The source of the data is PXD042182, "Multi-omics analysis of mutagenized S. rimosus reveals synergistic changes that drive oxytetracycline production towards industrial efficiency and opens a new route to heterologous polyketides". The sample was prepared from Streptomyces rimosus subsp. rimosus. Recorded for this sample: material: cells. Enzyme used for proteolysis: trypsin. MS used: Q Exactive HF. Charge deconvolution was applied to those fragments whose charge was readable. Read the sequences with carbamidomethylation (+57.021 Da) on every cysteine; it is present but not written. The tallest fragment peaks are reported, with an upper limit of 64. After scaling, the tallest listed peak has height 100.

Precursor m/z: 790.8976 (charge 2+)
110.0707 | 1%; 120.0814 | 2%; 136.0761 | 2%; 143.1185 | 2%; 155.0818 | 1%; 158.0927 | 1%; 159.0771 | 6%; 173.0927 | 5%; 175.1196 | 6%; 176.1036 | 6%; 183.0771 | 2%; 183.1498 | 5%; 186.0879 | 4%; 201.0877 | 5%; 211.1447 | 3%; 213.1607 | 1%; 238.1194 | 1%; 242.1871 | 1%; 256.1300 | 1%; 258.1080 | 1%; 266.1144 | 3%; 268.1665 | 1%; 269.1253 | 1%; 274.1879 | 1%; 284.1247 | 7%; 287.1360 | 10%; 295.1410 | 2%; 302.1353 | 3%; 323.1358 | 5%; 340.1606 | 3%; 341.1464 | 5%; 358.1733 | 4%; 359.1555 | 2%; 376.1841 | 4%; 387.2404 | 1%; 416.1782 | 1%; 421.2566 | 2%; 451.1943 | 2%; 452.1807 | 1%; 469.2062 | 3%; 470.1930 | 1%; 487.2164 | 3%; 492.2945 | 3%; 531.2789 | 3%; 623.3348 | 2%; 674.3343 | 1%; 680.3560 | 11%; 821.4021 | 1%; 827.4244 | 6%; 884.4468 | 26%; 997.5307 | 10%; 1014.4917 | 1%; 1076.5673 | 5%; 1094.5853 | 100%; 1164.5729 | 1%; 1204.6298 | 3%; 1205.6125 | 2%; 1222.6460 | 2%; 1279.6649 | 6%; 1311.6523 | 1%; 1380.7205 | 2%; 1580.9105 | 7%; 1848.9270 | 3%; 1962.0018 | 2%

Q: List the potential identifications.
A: EATGQPLGFGMAFVR
Chance of being right: 0.99

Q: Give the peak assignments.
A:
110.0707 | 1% none; 120.0814 | 2% immonium F; 136.0761 | 2% none; 143.1185 | 2% none; 155.0818 | 1% none; 158.0927 | 1% y1-NH3; 159.0771 | 6% int TG; 173.0927 | 5% a2; 175.1196 | 6% y1; 176.1036 | 6% none; 183.0771 | 2% b2-H2O; 183.1498 | 5% int PL-CO; 186.0879 | 4% int GQ; 201.0877 | 5% b2; 211.1447 | 3% int PL; 213.1607 | 1% none; 238.1194 | 1% none; 242.1871 | 1% none; 256.1300 | 1% none; 258.1080 | 1% none; 266.1144 | 3% none; 268.1665 | 1% int PLG; 269.1253 | 1% int TGQ-H2O; 274.1879 | 1% y2; 284.1247 | 7% b3-H2O; 287.1360 | 10% int TGQ; 295.1410 | 2% none; 302.1353 | 3% b3; 323.1358 | 5% none; 340.1606 | 3% none; 341.1464 | 5% b4-H2O; 358.1733 | 4% int ATGQ; 359.1555 | 2% b4; 376.1841 | 4% none; 387.2404 | 1% none; 416.1782 | 1% none; 421.2566 | 2% y3; 451.1943 | 2% none; 452.1807 | 1% none; 469.2062 | 3% b5-H2O; 470.1930 | 1% b5-NH3; 487.2164 | 3% b5; 492.2945 | 3% y4; 531.2789 | 3% none; 623.3348 | 2% y5; 674.3343 | 1% none; 680.3560 | 11% y6; 821.4021 | 1% none; 827.4244 | 6% y7; 884.4468 | 26% y8; 997.5307 | 10% y9; 1014.4917 | 1% none; 1076.5673 | 5% none; 1094.5853 | 100% y10; 1164.5729 | 1% none; 1204.6298 | 3% none; 1205.6125 | 2% y11-NH3; 1222.6460 | 2% y11; 1279.6649 | 6% y12; 1311.6523 | 1% none; 1380.7205 | 2% y13; 1580.9105 | 7% none; 1848.9270 | 3% none; 1962.0018 | 2% none